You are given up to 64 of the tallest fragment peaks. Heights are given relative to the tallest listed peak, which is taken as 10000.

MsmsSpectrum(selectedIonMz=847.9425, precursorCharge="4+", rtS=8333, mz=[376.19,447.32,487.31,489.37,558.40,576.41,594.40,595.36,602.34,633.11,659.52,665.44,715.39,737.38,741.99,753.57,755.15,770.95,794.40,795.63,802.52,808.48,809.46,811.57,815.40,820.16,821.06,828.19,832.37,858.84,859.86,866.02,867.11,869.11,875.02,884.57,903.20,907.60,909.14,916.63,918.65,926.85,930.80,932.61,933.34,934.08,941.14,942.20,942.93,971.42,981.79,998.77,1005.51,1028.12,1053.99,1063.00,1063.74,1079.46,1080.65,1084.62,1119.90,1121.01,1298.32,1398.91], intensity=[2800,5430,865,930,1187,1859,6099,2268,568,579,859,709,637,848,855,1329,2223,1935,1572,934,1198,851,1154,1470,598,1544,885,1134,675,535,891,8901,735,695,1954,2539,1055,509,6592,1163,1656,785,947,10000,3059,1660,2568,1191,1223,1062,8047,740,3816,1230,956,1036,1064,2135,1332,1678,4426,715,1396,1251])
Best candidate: (+42.01)-MDEM(+15.99)ATTQISK(+229.16)DELDELK(+229.16)EAFAK(+229.16)
How sure: toss-up, 50%
Runners-up: (+42.01)-M(+15.99)DEMATTQISK(+229.16)DELDELK(+229.16)EAFAK(+229.16) (toss-up, 50%)
Taxon: Homo sapiens
Observed mass: 3387.741 Da
Fragment matches, assuming the first: y1 = 376.19, y2 = 447.32, y3 = 594.40, y4 = 665.44, y5 = 794.40, y7²⁺ = 633.11, y9²⁺ = 755.15, y12²⁺ = 933.34, y13³⁺ = 741.99, y14³⁺ = 770.95, y15³⁺ = 808.48, y18³⁺ = 918.65, b6 = 737.38, b9 = 1079.46, b12²⁺ = 820.16, b13²⁺ = 884.57, b14²⁺ = 941.14, b15²⁺ = 998.77, b16²⁺ = 1063.00, b17²⁺ = 1119.90, b18²⁺ = 1298.32, b18³⁺ = 866.02, b19³⁺ = 909.14, b21³⁺ = 981.79, b22³⁺ = 1005.51, b11-H2O²⁺ = 753.57, b16-H2O²⁺ = 1053.99, y3-H2O or y6²⁺ = 576.41, y10²⁺ or b12-NH3²⁺ = 811.57, b20³⁺ or b14-NH3²⁺ = 932.61, y3 M+1 = 595.36, b9 M+1 = 1080.65

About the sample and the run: The sample was sourced from Homo sapiens. Sample details: fraction: 2. Digest: trypsin. The mass spectrometer used was Orbitrap Fusion Lumos, with CID as the fragmentation method. Fragments were measured at unit resolution, so match them within 0.5 m/z.